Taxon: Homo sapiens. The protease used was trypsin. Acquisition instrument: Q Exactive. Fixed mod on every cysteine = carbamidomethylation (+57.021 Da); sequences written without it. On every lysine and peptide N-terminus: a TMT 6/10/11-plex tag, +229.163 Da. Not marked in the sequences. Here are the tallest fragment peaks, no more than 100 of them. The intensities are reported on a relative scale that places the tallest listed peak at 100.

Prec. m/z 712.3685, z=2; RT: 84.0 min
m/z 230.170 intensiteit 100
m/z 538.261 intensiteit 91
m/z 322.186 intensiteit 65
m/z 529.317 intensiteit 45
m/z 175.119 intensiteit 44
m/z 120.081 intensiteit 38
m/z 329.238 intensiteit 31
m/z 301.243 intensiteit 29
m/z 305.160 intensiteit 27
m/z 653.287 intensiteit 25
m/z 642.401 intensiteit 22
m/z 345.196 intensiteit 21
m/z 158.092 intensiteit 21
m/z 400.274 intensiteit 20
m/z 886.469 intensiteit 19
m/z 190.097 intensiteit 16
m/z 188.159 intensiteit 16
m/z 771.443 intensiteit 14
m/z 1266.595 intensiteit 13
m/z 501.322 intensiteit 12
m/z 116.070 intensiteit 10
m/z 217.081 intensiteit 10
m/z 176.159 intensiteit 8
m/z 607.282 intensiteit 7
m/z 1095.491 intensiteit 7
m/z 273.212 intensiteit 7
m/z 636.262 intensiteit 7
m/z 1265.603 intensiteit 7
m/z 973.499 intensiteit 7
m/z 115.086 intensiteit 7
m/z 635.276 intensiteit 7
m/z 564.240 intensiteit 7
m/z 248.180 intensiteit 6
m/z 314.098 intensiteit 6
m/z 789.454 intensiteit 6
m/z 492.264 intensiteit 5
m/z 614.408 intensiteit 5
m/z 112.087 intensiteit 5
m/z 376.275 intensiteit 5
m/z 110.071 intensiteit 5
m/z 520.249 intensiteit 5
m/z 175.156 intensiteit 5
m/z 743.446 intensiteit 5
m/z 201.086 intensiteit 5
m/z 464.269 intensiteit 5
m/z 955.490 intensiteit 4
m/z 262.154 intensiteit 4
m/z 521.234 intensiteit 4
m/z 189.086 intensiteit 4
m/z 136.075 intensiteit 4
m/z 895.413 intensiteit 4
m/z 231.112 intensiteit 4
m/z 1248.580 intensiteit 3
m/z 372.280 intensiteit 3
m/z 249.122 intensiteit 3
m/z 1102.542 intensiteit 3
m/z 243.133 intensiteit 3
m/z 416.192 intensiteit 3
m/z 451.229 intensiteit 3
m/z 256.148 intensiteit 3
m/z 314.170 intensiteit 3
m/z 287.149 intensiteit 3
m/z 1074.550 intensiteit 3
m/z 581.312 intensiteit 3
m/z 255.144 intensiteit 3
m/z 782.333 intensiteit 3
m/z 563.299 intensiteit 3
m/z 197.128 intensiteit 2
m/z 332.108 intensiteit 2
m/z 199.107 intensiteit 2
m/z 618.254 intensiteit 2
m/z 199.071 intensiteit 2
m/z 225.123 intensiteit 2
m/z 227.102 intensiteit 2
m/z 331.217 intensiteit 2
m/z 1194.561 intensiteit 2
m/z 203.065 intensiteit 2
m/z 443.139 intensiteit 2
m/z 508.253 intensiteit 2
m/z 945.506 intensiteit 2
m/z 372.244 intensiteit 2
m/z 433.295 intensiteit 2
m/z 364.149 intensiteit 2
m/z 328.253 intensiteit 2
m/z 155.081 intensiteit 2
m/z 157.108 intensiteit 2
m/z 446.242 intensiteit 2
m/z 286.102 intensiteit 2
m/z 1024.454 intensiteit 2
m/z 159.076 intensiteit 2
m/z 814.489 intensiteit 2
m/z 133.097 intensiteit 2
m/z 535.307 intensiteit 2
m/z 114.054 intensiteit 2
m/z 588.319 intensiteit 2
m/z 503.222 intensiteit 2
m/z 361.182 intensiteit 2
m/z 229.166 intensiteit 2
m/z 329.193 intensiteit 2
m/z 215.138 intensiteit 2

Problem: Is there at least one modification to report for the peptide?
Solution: Yes. To be listed: deamidation on N6.

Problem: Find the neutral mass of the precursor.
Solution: 1422.722 Da, i.e. (m/z − 1.00728) × 2.

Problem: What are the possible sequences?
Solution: VAELEN[Deamidated]SEFR
Confidence: 0.99
Lower-ranked matches: none found

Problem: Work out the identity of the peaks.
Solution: 112.087 = imm. R-NH3, 120.081 = imm. F, 157.108 = y1-H2O, 158.092 = y1-NH3, 175.119 = y1, 189.086 = SE-CO internal, 199.071 = SE-H2O internal, 201.086 = AE internal, 203.065 = N[Deamidated]S internal, 215.138 = EL-CO internal, 217.081 = SE internal, 225.123 = EL-H2O internal, 230.170 = intact tag, 243.133 = EL internal, 301.243 = a1, 305.160 = y2-NH3, 314.098 = EN[Deamidated]S-H2O internal, 314.170 = AEL internal, 322.186 = y2, 329.238 = b1, 332.108 = EN[Deamidated]S internal, 364.149 = SEF internal, 372.280 = a2, 400.274 = b2, 451.229 = y3, 501.322 = a3, 520.249 = y4-H2O, 521.234 = y4-NH3, 529.317 = b3, 538.261 = y4, 614.408 = a4, 635.276 = y5-H2O, 636.262 = y5-NH3, 642.401 = b4, 653.287 = y5, 743.446 = a5, 771.443 = b5, 782.333 = y6, 886.469 = b6, 895.413 = y7, 945.506 = a7, 955.490 = b7-H2O, 973.499 = b7, 1024.454 = y8, 1074.550 = a8, 1095.491 = y9, 1102.542 = b8